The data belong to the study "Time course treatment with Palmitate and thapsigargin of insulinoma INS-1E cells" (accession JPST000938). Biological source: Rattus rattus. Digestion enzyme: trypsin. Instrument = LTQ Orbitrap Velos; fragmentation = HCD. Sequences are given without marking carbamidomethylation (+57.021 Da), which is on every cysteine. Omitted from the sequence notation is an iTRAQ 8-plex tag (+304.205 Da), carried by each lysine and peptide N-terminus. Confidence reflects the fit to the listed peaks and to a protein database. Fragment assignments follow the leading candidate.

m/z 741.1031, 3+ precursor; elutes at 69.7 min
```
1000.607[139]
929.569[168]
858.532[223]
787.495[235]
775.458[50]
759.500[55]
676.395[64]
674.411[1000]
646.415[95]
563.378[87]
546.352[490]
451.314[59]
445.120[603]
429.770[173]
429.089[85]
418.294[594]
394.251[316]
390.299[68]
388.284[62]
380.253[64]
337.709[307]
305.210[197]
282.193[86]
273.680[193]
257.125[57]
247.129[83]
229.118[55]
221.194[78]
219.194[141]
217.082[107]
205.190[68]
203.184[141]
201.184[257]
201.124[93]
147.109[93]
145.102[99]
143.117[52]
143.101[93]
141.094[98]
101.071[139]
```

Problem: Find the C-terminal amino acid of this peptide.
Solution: Leucine or isoleucine, L/I.

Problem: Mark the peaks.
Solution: 247.13 [y2+], 418.29 [b1+], 546.35 [b2+], 674.41 [b3+], 787.50 [b4+], 858.53 [b5+], 929.57 [b6+], 1000.61 [b7+], 229.12 [y2-H2O+], 390.30 [a1+], 646.42 [a3+], 759.50 [a4+], 201.12 [internal-VT], 217.08 [internal-TD], 257.13 [internal-QQ], 676.40 [internal-ENK], 775.46 [internal-VENK], 101.07 [imm Q], 305.21 [whole tag]

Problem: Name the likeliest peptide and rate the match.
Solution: LQQIAAAVENKVTDL
Conf.: 0.99